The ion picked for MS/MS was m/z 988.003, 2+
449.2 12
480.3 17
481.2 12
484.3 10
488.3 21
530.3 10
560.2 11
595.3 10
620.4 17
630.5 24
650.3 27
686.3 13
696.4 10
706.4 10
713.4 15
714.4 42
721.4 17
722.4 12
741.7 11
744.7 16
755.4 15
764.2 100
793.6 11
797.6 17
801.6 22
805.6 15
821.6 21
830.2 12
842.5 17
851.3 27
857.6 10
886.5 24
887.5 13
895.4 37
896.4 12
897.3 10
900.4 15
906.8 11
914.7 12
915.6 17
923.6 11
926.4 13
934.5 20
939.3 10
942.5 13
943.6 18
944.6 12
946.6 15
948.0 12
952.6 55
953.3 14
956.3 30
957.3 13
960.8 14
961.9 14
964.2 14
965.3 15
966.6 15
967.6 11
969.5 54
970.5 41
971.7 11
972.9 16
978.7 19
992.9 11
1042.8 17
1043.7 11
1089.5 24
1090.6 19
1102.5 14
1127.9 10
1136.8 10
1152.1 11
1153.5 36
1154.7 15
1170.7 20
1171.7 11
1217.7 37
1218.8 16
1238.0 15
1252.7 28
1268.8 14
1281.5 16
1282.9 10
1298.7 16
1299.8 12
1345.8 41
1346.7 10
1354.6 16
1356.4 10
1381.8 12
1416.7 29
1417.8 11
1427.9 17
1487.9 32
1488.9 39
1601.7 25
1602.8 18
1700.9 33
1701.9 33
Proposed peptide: VSFDVEQGARGAQAANVQK
Estimated confidence: very strong
Competing matches: nothing close
Formula: C83H135N27O29
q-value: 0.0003
Precursor neutral mass: 1973.991 Da
Assigned peaks:
y15++ 764.2
y14++ 714.4
b13 1345.8
b12 1217.7
y17++ 895.4
b17 13C 1701.9
b17 1700.9
b15 1487.9
b14 1416.7
b16 1601.7
y6 630.5
y9 886.5
b10 1089.5
y16++ 821.6
y4 488.3
y12 1170.7
b10 13C 1090.6
b16 13C 1602.8
y14 1427.9
y10 1042.8
y13 1298.7
b12 13C 1218.8
b7 805.6
y9 13C 887.5
b4 449.2
y13 13C 1299.8
b14 13C 1417.8
y10 13C 1043.7
y12 13C 1171.7
b5-H2O 530.3
b13 13C 1346.7

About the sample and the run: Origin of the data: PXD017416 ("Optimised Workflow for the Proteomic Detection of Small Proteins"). Organism: Bacillus subtilis subsp. subtilis str. 168. The sample: strain: 168 trp+; material: cells (intracellular proteins); extract: Lys-C digest; method: LTQ Orbitrap Elite, CID. Fragmentation was carried out by CID. Expect fragment mass errors of up to 0.5 m/z.